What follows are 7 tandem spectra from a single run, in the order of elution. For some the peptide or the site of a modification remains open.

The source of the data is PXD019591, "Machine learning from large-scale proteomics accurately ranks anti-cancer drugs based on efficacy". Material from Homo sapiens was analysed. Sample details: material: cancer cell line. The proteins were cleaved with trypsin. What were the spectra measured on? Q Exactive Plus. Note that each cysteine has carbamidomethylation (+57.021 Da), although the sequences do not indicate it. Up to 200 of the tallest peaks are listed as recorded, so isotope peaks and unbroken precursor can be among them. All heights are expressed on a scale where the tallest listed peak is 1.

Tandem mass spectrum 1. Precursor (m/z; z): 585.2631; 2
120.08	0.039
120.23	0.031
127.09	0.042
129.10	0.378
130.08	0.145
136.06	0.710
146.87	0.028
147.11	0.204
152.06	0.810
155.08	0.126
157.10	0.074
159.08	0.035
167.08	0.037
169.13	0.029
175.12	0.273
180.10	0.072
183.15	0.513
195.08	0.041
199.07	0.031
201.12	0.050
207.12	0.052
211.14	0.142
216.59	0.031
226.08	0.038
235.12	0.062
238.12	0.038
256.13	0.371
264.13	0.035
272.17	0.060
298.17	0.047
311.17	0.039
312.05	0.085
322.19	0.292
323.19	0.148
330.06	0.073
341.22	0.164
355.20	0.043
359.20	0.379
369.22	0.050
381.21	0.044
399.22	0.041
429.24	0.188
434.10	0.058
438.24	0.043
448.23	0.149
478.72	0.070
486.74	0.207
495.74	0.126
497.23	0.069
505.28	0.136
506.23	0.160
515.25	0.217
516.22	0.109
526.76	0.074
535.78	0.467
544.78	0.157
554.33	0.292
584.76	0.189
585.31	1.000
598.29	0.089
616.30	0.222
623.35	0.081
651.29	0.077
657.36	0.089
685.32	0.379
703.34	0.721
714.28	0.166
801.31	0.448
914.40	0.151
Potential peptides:
1. TGPLSTSS[Phospho]PSR, leaning
2. TGPLSTS[Phospho]SPSR, doubtful
The fragments leave the site open.
Measured neutral mass: 1168.512 Da
Ion assignments for the first candidate: 159.08 [b2]; 175.12 [y1]; 238.12 [b3-H2O]; 256.13 [b3]; 298.17 [internal PLS]; 355.20 [internal GPLS]; 359.20 [y3]; 399.22 [internal PLST]; 438.24 [b5-H2O]; 506.23 [y9 2+]; 515.25 [y5-H3PO4]; 616.30 [y6-H3PO4]; 703.34 [y7-H3PO4]; 714.28 [y6]; 801.31 [y7]; 914.40 [y8]

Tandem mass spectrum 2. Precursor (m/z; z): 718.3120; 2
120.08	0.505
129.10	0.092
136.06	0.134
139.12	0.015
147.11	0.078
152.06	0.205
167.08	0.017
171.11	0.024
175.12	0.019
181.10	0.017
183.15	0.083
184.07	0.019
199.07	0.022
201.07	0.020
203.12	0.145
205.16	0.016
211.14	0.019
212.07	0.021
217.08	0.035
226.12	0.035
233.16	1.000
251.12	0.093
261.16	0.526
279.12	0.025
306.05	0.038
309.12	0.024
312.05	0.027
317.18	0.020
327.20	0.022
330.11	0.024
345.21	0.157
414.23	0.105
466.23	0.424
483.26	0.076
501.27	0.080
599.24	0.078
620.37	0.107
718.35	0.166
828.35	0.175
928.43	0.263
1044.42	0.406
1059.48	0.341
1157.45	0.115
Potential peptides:
1. IFMSETQSS[Phospho]PTK, fairly confident
Precursor error: -0.5 ppm; Matched intensity: 60%; Bonds covered: 6 of 11; Measured neutral mass: 1434.609 Da
Ion assignments: 120.08 [imm(F)]; 129.10 [y1-H2O]; 147.11 [y1]; 199.07 [internal SE-H2O]; 217.08 [internal SE]; 233.16 [a2]; 251.12 [internal FM-CO]; 261.16 [b2]; 279.12 [internal FM]; 327.20 [y3-H2O]; 345.21 [y3]; 414.23 [y4-H3PO4]; 501.27 [y5-H3PO4]; 599.24 [y5]; 828.35 [y7]; 1044.42 [y9]; 1157.45 [y10-H2O]

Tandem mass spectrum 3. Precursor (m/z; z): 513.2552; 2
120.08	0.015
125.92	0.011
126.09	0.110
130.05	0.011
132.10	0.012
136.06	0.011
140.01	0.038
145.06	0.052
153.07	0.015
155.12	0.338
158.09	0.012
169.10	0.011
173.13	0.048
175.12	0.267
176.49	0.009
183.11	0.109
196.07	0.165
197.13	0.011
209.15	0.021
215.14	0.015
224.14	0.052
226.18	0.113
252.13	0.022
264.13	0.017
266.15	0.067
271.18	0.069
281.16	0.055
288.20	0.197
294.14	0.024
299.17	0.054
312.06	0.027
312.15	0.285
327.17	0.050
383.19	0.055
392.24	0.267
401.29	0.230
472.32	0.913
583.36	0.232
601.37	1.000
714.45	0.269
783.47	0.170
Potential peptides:
1. GSS[Phospho]LEALLR, confident
Precursor error: +0.4 ppm; Matched intensity: 69%; Bonds covered: 7 of 8; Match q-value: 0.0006; Measured neutral mass: 1024.496 Da
Ion assignments: 145.06 [b2]; 158.09 [y1-NH3]; 175.12 [y1]; 271.18 [y2-NH3]; 288.20 [y2]; 312.06 [b3]; 327.17 [b4-H3PO4]; 392.24 [y7-H3PO4 2+]; 401.29 [y3]; 472.32 [y4]; 583.36 [y5-H2O]; 601.37 [y5]; 714.45 [y6]; 783.47 [y7-H3PO4]

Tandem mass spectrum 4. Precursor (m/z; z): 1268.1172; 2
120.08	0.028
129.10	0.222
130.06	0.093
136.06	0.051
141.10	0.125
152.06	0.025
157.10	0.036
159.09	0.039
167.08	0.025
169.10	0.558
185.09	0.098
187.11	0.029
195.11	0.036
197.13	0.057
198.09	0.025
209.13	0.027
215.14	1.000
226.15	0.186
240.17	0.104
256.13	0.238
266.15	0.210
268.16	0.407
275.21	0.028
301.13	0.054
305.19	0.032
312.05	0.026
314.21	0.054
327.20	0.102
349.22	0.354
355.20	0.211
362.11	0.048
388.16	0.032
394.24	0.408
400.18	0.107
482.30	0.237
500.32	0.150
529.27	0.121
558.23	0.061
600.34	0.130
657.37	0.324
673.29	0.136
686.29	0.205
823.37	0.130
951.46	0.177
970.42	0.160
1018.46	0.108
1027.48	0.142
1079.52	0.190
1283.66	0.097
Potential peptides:
1. KPPAPPS[Phospho]PVQSQSPSTNWSPAVPV, fairly confident
Precursor error: -0.3 ppm; Matched intensity: 76%; Bonds covered: 7 of 23; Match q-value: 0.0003; Measured neutral mass: 2534.220 Da
Ion assignments: 141.10 [internal PA-CO]; 157.10 [internal SP-CO]; 159.09 [imm(W)]; 167.08 [internal SP-H2O]; 169.10 [internal PA]; 185.09 [internal SP]; 195.11 [internal PP]; 197.13 [y2-H2O]; 209.13 [b2-NH3]; 215.14 [y2]; 226.15 [b2]; 256.13 [internal SPA]; 266.15 [internal PPA]; 268.16 [internal PAV]; 301.13 [internal NW]; 305.19 [b3-H2O]; 314.21 [y3]; 355.20 [internal SPAV]; 362.11 [internal PPS[Phospho]]; 394.24 [b4]; 400.18 [internal SQSP]; 482.30 [y5]; 558.23 [internal PPS[Phospho]PV]; 657.37 [b7-H3PO4]; 673.29 [internal PSTNWS]; 686.29 [internal PPS[Phospho]PVQ]; 951.46 [b9]; 1018.46 [b19-H2O 2+]; 1027.48 [b19 2+]; 1079.52 [b10]; 1283.66 [b13-H3PO4]

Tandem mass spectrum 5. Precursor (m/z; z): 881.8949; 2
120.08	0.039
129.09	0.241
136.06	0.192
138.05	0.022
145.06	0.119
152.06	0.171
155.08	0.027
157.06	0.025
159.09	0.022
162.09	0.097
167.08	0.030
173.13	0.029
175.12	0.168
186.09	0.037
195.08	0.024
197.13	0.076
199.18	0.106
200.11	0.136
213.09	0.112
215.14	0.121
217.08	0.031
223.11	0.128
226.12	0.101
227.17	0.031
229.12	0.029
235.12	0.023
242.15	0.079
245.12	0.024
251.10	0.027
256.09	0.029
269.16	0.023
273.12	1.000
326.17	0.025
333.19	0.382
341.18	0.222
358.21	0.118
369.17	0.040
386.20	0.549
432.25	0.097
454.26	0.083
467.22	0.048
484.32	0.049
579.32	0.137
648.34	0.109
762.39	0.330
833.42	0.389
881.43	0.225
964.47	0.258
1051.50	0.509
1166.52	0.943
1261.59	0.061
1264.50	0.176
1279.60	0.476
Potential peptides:
1. SGQLIDSMANS[Phospho]FVGTR, confident
Precursor error: -0.3 ppm; Matched intensity: 72%; Bonds covered: 8 of 15; Measured neutral mass: 1761.775 Da
Ion assignments: 120.08 [imm(F)]; 145.06 [b2]; 175.12 [y1]; 186.09 [internal GQ]; 199.18 [internal LI-CO]; 227.17 [internal LI]; 229.12 [internal ID]; 242.15 [internal QL]; 245.12 [a3]; 256.09 [b3-NH3]; 273.12 [b3]; 333.19 [y3]; 358.21 [a4]; 369.17 [b4-NH3]; 386.20 [b4]; 432.25 [y4]; 579.32 [y5]; 648.34 [y6-H3PO4]; 762.39 [y7-H3PO4]; 833.42 [y8-H3PO4]; 964.47 [y9-H3PO4]; 1051.50 [y10-H3PO4]; 1166.52 [y11-H3PO4]; 1264.50 [y11]; 1279.60 [y12-H3PO4]

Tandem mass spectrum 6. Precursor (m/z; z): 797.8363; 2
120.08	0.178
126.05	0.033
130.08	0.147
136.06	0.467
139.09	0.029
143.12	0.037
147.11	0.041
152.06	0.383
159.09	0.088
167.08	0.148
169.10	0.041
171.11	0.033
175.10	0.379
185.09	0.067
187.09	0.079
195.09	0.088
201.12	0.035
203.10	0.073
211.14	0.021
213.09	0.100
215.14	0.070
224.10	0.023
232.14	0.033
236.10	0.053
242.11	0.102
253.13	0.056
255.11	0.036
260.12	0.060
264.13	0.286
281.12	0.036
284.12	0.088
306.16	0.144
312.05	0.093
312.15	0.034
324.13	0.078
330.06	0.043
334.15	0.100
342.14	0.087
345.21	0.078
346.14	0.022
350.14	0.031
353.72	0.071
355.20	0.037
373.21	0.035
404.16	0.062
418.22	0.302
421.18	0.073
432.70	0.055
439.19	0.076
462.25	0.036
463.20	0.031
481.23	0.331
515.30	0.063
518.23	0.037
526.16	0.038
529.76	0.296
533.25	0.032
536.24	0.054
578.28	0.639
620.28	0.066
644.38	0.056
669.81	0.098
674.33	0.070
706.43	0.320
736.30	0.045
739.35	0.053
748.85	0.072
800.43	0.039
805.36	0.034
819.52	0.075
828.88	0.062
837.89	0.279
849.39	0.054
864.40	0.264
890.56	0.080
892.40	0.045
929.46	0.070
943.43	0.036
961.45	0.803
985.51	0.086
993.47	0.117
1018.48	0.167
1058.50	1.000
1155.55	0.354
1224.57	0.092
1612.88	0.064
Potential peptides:
1. GTNS[Phospho]PPPPFSDWGR, confident
Precursor error: -2.1 ppm; Matched intensity: 46%; Bonds covered: 8 of 13; Measured neutral mass: 1593.658 Da
Ion assignments: 120.08 [imm(F)]; 232.14 [y2]; 255.11 [b3-H2O]; 342.14 [b4-H3PO4]; 350.14 [internal FSD]; 418.22 [y3]; 432.70 [y7 2+]; 439.19 [b5-H3PO4]; 481.23 [y8 2+]; 529.76 [y9 2+]; 533.25 [y4]; 536.24 [b6-H3PO4]; 578.28 [y10 2+]; 620.28 [y5]; 669.81 [y12-H3PO4 2+]; 748.85 [p-H3PO4 2+]; 864.40 [y7]; 943.43 [y8-H2O]; 961.45 [y8]; 1058.50 [y9]; 1155.55 [y10]; 1224.57 [y11-H3PO4]

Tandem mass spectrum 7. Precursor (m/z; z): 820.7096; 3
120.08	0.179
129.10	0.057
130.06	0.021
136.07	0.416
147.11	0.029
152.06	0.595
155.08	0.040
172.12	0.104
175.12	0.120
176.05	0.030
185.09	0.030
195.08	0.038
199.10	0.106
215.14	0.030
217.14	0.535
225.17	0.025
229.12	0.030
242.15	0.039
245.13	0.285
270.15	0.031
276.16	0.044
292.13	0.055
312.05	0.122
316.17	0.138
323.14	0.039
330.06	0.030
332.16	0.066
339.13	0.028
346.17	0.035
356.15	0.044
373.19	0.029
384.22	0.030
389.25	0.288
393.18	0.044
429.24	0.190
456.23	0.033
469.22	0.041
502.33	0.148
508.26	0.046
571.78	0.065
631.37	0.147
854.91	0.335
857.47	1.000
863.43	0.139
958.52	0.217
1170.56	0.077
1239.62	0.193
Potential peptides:
1. MLAGYTPFANGPS[Phospho]DTPEEILTR, fairly confident
Precursor error: -0.4 ppm; Matched intensity: 63%; Bonds covered: 10 of 21; Measured neutral mass: 2459.107 Da
Ion assignments: 120.08 [imm(F)]; 155.08 [internal GP]; 175.12 [y1]; 215.14 [internal LT]; 217.14 [a2]; 242.15 [internal LAG]; 245.13 [b2]; 276.16 [y2]; 292.13 [internal AGY]; 316.17 [b3]; 356.15 [internal PEE]; 373.19 [b4]; 389.25 [y3]; 393.18 [internal AGYT]; 429.24 [y7 2+]; 469.22 [internal PEEI]; 502.33 [y4]; 571.78 [y10-H3PO4 2+]; 631.37 [y5]; 857.47 [y7]; 863.43 [y16-H3PO4 2+]; 958.52 [y8]; 1239.62 [y11-H3PO4]